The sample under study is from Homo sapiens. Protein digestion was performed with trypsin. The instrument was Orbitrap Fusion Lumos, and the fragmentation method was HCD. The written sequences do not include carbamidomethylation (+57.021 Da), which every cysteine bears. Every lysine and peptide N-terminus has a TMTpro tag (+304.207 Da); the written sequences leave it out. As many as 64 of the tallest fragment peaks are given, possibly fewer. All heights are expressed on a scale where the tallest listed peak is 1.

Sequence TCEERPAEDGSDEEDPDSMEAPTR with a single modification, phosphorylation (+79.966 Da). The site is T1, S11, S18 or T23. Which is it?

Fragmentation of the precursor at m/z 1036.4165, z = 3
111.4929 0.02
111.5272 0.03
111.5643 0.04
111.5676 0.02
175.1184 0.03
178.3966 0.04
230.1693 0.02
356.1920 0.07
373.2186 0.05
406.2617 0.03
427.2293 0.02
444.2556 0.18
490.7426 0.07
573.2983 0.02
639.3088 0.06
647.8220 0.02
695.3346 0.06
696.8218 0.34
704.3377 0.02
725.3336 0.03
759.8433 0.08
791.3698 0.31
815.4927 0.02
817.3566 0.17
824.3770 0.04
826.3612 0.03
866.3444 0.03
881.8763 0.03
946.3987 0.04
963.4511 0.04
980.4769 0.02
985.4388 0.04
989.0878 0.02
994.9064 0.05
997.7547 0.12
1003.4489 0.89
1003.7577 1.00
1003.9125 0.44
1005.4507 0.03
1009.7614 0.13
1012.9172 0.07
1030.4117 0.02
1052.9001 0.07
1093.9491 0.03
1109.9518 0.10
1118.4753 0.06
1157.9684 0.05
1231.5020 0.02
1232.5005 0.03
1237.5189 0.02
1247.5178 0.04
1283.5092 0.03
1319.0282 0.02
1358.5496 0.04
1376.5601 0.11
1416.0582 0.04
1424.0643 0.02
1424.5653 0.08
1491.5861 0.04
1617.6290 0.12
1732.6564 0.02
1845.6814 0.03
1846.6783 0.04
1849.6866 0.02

It is on S11, making the peptide TCEERPAEDGS(+79.97)DEEDPDSMEAPTR. S11 fits y7 at 791.3698, y9 at 1003.4489 and y12 at 1376.5601; the alternative, S18, fails to. The observation of b5 2+ at 490.7426, b3 at 695.3346 and b9 2+ at 696.8218 is consistent with S11 and inconsistent with T1. y4 at 444.2556, y7 at 791.3698 and y9 at 1003.4489 can be explained by S11 but not by T23.

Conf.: 0.99
Ion assignments: 1003.76 is precursor-H3PO4 3+, 1003.45 is y9, 1003.91 is b15-H3PO4 2+, 696.82 is b9 2+, 791.37 is y7, 444.26 is y4, 817.36 is b12-H3PO4 2+, 1617.63 is y15-H3PO4, 1376.56 is y12, 1109.95 is b17-H3PO4 2+, 759.84 is b11-H3PO4 2+, 490.74 is b5 2+, 356.19 is y3-NH3, 1052.90 is b15 2+, 695.33 is b3, 639.31 is b8 2+, 1118.48 is y10, 373.22 is y3, 1157.97 is y21-H3PO4 2+, 963.45 is b5-NH3, 946.40 is b14-H3PO4 2+, 824.38 is b4, 985.44 is y9-H2O, 1491.59 is y13, 1247.52 is y11, 1358.55 is y12-H2O, 1283.51 is b20-H3PO4 2+, 175.12 is y1, 406.26 is b1, 881.88 is b13-H3PO4 2+, 866.34 is b12 2+, 725.33 is b10 2+, 573.30 is y5, 980.48 is b5, 1319.03 is b21-H3PO4 2+, 1030.41 is precursor-H2O 3+, 427.23 is y4-NH3, 1732.66 is y16-H3PO4, 704.34 is y6